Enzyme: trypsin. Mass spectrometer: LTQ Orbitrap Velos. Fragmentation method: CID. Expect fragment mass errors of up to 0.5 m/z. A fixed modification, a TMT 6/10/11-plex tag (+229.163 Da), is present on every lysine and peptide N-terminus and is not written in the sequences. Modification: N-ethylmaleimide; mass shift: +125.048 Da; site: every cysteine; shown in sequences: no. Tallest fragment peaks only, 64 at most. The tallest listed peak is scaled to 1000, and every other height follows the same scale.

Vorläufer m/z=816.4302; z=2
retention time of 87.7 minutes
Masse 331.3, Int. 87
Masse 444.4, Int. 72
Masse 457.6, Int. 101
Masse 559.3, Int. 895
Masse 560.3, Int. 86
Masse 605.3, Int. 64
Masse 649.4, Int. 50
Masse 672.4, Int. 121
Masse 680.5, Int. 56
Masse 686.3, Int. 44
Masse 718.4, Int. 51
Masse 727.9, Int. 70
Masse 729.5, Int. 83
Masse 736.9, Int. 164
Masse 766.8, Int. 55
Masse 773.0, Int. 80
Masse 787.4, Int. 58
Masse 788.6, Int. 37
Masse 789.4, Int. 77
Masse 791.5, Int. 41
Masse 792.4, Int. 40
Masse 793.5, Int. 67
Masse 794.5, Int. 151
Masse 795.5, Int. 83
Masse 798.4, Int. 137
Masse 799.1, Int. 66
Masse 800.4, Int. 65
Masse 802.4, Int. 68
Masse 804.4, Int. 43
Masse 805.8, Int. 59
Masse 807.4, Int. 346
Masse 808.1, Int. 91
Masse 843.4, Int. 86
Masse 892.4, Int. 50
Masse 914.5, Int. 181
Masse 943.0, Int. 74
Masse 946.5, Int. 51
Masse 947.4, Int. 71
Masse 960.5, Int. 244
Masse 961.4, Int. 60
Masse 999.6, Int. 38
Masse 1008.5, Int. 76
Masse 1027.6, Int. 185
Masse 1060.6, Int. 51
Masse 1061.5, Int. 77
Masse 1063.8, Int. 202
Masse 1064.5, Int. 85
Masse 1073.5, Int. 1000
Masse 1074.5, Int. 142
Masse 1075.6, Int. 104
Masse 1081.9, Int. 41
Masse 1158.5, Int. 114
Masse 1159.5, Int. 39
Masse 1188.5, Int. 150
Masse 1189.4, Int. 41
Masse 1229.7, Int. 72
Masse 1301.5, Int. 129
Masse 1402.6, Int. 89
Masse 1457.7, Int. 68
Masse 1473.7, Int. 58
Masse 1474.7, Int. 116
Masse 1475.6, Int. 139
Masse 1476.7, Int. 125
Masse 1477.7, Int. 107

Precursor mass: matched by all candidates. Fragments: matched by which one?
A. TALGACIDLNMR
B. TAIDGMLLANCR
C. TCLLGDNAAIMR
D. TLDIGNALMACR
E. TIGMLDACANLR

Option: D; peptide: TLDIGNALMACR. Tally of matched b and y ions: 5 for A, 5 for B, 7 for C, 18 for D and 6 for E.

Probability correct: 0.99
Interpreted peaks: 331.3 b1, 444.4 b2, 559.3 b3, 560.3 b3 iso1, 605.3 y4, 672.4 b4, 718.4 y5, 729.5 b5, 789.4 y6, 807.4 p-H2O^2, 843.4 b6, 914.5 b7, 960.5 y8, 961.4 y8 iso1, 999.6 a8, 1027.6 b8, 1073.5 y9, 1074.5 y9 iso1, 1158.5 b9, 1159.5 b9 iso1, 1188.5 y10, 1189.4 y10 iso1, 1229.7 b10, 1301.5 y11, 1457.7 b11